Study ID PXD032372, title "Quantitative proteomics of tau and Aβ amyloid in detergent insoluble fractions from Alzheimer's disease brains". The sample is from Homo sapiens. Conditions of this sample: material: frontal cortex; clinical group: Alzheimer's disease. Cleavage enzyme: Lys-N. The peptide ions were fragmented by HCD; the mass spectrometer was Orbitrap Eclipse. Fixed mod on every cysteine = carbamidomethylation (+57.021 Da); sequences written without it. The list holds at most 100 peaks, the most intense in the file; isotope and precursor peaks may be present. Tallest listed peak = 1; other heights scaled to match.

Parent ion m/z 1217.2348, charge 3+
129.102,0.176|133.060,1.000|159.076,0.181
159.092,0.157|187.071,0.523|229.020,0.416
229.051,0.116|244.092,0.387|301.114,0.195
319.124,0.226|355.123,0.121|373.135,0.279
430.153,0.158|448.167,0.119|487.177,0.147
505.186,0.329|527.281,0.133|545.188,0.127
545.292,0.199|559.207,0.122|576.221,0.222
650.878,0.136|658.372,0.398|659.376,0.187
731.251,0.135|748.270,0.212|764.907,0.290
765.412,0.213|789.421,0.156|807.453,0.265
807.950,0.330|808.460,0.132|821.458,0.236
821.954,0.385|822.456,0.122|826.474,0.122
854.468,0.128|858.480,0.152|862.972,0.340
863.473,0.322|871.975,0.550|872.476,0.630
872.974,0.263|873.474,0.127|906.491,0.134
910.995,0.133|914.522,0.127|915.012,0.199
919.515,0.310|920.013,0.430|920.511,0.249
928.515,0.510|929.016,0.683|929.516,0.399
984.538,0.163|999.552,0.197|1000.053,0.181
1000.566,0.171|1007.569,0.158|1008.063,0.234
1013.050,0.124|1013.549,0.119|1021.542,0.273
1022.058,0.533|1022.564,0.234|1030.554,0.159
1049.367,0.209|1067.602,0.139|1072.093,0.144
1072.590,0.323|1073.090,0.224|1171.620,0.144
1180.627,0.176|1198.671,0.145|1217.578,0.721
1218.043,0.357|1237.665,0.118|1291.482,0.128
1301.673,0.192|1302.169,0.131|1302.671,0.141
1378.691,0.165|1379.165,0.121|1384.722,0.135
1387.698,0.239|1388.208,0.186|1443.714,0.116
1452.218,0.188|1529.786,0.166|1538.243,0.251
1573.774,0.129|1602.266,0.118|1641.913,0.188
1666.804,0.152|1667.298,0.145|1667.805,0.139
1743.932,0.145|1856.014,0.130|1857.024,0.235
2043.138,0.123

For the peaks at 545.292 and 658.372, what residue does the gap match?
The gap amounts to 113.080; the matching residue is leucine or isoleucine (L/I) at residue mass 113.084.

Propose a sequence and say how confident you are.
1. KDSTLIMQLLRDNLTLWTSENQGDEGDAGEGEN: 99%

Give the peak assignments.
y1 133.060, b16++ isotope 929.016, b15++ isotope 872.476, b15++ 871.975, int. EG 187.071, b16++ 928.515, b16-NH3++ 920.013, b16++ 2nd isotope 929.516, b6 658.372, y2-H2O 244.092, b14++ isotope 821.954, b15-H2O++ 862.972, y5 505.186, b18++ isotope 1072.590, b15-H2O++ isotope 863.473, b16-H2O++ 919.515, b13++ 764.907, int. EGDA 373.135, b17++ 1021.542, b15++ 2nd isotope 872.974, b16-NH3++ isotope 920.511, b14++ 821.458, b16 isotope 1857.024, y3 319.124, b18++ 2nd isotope 1073.090, y6 576.221, b13++ isotope 765.412, y8 748.270, y11 1049.367, b5 545.292, y3-H2O 301.114, b14 1641.913, b6 isotope 659.376, int. EG-CO 159.076, b24-NH3++ 1378.691, b9 1030.554, y4-H2O 430.153, imm. W 159.092, b7 789.421, y5-H2O 487.177, b18++ 1072.093, b20-NH3++ 1171.620, y8-NH3 731.251, b5-H2O 527.281, b16 1856.014, y13 1291.482, b15++ 3rd isotope 873.474, b17-NH3++ 1013.050, y6-NH3 559.207, b14++ 2nd isotope 822.456, y4 448.167, b17-NH3++ isotope 1013.549

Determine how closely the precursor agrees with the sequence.
That is an error of -0.7 ppm, since the calculated m/z is 1217.2356.